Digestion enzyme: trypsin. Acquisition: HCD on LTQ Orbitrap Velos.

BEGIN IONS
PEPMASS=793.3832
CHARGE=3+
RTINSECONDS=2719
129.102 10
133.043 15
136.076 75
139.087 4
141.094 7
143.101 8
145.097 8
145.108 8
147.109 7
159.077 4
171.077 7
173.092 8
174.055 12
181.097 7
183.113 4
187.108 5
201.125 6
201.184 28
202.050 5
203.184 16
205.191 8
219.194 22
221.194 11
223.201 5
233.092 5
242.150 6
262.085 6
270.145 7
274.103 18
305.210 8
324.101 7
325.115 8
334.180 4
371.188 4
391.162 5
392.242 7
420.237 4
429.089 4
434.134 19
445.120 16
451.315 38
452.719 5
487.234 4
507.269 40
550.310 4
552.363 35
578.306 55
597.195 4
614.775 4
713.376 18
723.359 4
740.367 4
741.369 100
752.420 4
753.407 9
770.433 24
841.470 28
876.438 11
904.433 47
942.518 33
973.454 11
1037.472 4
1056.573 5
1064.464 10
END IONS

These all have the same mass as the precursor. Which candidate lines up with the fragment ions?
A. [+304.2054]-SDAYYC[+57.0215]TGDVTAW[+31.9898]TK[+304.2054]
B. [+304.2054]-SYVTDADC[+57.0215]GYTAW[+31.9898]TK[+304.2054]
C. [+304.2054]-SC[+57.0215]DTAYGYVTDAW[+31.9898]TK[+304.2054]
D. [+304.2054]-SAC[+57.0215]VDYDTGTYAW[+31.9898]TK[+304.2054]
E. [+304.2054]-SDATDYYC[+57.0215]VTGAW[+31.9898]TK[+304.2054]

Option A.

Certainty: probable
Identified fragments:
ion	m/z
b4+	741.37
immonium Y	136.08
b3+	578.31
b5+	904.43
b2+	507.27
y1+	451.32
y2+	552.36
y5+	942.52
y4+	841.47
y3+	770.43
int(C[+57.0215]TGD)	434.13
int(TGD)	274.10
a4+	713.38
immonium C(cam)	133.04
a5+	876.44
b6+	1064.46
y3-NH3+	753.41
whole tag	305.21
int(TA)	173.09
int(TA-CO)	145.10
b1+	392.24
int(YC[+57.0215])	324.10
int(VT)	201.13
int(C[+57.0215]T)	262.09
int(TAW[+31.9898])	391.16
int(VT-H2O)	183.11
a3+	550.31
b4-H2O+	723.36
y3-H2O+	752.42
int(TG)	159.08